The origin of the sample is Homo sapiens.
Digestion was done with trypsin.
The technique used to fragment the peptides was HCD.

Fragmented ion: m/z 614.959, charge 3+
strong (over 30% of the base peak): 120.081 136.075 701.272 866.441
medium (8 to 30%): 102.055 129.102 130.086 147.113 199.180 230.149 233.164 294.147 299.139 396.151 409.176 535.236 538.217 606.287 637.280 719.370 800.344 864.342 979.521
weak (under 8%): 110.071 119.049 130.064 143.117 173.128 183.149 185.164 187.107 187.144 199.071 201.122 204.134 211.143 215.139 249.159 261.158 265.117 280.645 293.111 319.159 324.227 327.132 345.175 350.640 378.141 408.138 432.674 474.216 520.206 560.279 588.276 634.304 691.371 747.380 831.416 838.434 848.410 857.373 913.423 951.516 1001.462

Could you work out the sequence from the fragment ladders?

The neutral mass calculated from the precursor m/z 614.959 and charge 3+ is 1841.855 Da.

y ladder, read from the C-terminal end, beginning with water plus a proton (19.018):
y1 147.113: +128.095 = K
y2 294.147: +147.034 = M(+15.99)
y3 409.176: +115.029 = D
y4 538.217: +129.041 = E
y6 864.342: +326.125 = tentatively Y + Y
Beyond the last y ion, up to the whole peptide (MH+): 978.52 = a gap of unknown composition

Take a proton (1.007) as the start and read the b series from the N-terminus:
b ion 396.151: +395.144 = a gap of unknown composition
b ion 606.287: +210.136 = maybe L/I + P; order not shown
b ion 719.370: +113.083 = L/I
b ion 866.441: +147.071 = F
b ion 979.521: +113.080 = L/I

Together the steps give [395.144][210.136]LFL[326.125]EDM[Oxidation]K, with each open stretch written as its mass. L is written for L/I.

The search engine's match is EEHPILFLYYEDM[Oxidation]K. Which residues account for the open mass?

EEH accounts for the 395.144 gap (calc. 395.144).
PI accounts for the 210.136 gap (calc. 210.137).
YY accounts for the 326.125 gap (calc. 326.127).
The whole peptide comes to 1841.855 Da, against 1841.855 measured.

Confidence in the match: confident
Peak assignments: 147.113 y1, 294.147 y2, 409.176 y3, 538.217 y4, 864.342 y6, 432.674 y6++, 396.151 b3, 606.287 b5, 719.370 b6, 866.441 b7, 979.521 b8, 129.102 y1-H2O, 130.086 y1-NH3, 230.149 y2-CH4SO, 345.175 y3-CH4SO, 474.216 y4-CH4SO, 520.206 y4-H2O, 637.280 y5-CH4SO, 800.344 y6-CH4SO, 913.423 y7-CH4SO, 848.410 y13-H2O++, 378.141 b3-H2O, 588.276 b5-H2O, 102.055 a1, 691.371 a6, 183.149 internal-PI-CO, 211.143 internal-PI, 233.164 internal-LF-CO, 261.158 internal-LF, 265.117 internal-YE-CO, 293.111 internal-YE, 299.139 internal-YY-CO, 324.227 internal-PIL, 327.132 internal-YY, 408.138 internal-YED, 110.071 immonium H, 120.081 immonium F, 136.075 immonium Y